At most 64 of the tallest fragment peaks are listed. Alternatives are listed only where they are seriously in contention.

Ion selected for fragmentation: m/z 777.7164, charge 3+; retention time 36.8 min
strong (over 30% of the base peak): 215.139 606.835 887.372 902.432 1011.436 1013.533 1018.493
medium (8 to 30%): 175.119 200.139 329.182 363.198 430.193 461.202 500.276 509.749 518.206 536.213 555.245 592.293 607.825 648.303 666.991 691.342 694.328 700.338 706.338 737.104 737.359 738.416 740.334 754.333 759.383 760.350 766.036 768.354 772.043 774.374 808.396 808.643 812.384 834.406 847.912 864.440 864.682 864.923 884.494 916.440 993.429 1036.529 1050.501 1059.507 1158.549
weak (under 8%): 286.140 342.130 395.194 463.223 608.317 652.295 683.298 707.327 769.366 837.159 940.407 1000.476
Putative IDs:
1. VESRLDSDQQHSLQAHPSTPV (confidence 90%)
Modifications: none | Formula: C97H155N31O36 | Theoretical neutral mass: 2330.1251 Da | Explained intensity: 23% | Bond coverage: 7 of 20
Ions assigned: 215.139 y2; 286.140 internal PST; 329.182 internal SLQ; 500.276 y5; 648.303 b11 2+; 683.298 b12-NH3 2+; 772.043 precursor-NH3 3+; 812.384 b14 2+; 847.912 b15 2+; 902.432 b8; 916.440 b16 2+; 1036.529 y10; 1050.501 b19-NH3 2+; 1158.549 b10

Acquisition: Derived from Mus musculus. Experimental condition: strain: NRAS-mutated mouse melanoma cells; material: cultured melanoma cells; medium: HAM F-12 with 10% fetal bovine serum; extract: anti-ARAF immunoprecipitation, on-bead tryptic digest. For digestion, trypsin was used. Fragmentation by HCD; spectra measured on Q Exactive HF-X.